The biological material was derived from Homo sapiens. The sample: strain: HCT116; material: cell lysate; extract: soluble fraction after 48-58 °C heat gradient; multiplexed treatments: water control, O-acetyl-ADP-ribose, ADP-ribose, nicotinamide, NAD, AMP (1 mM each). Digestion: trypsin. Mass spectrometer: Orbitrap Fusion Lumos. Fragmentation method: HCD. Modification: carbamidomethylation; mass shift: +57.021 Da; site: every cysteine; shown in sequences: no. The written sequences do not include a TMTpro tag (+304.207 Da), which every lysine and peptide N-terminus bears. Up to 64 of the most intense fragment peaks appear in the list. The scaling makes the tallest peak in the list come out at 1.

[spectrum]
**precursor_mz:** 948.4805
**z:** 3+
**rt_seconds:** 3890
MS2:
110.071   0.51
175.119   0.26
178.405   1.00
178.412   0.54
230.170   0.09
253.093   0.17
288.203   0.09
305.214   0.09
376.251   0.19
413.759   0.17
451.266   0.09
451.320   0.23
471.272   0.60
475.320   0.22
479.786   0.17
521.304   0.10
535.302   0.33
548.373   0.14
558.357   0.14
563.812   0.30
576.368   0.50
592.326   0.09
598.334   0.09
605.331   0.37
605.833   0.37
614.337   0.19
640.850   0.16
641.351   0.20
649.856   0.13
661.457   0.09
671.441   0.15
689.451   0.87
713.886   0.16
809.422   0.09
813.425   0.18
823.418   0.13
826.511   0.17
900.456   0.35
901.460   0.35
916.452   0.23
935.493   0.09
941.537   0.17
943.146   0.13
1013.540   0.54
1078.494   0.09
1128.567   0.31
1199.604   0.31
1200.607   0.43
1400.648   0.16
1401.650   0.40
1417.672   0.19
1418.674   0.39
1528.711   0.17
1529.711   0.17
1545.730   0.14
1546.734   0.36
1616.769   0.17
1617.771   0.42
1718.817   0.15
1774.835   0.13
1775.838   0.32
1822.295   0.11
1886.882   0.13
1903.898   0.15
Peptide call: AVTLHDQGTAQW[Dioxidation]ADLSSQFYLR (confidence 90%)
Modified residues: dioxidation on W12
Molecular formula: C120[13C]7H192N32[15N]2O40
Precursor error: -0.5 ppm
Intensity explained: 66%
Cleavages seen: 20 of 21
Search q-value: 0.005
From protein: Ubiquitin-like modifier-activating enzyme 1 (UBA1, P22314)
Protein positions: 98-119
Species: Homo sapiens
Measured neutral mass: 2842.420 Da
Peak assignments: Imm-H at 110.071, y1 at 175.119, int. HD at 253.093, y2 at 288.203, intact tag at 305.214, b1 at 376.251, b5++ at 413.759, y3 at 451.266, b6++ at 471.272, b2 at 475.320, b7++ at 535.302, a3 at 548.373, b3-H2O at 558.357, b8++ at 563.812, b3 at 576.368, y4 at 598.334, b9-H2O++ at 605.331, b9-H2O++ isotope at 605.833, b9++ at 614.337, b10-H2O++ at 640.850, b10-H2O++ isotope at 641.351, b10++ at 649.856, a4 at 661.457, b4-H2O at 671.441, b4 at 689.451, b11++ at 713.886, y6 at 813.425, b5 at 826.511, y7 at 900.456, y7 isotope at 901.460, b6 at 941.537, y8 at 1013.540, y9 at 1128.567, y10 at 1199.604, y10 isotope at 1200.607, y11-NH3 at 1400.648, y11 at 1417.672, y12-NH3 at 1528.711, y12-NH3 isotope at 1529.711, y12 at 1545.730, y13 at 1616.769, y15 at 1774.835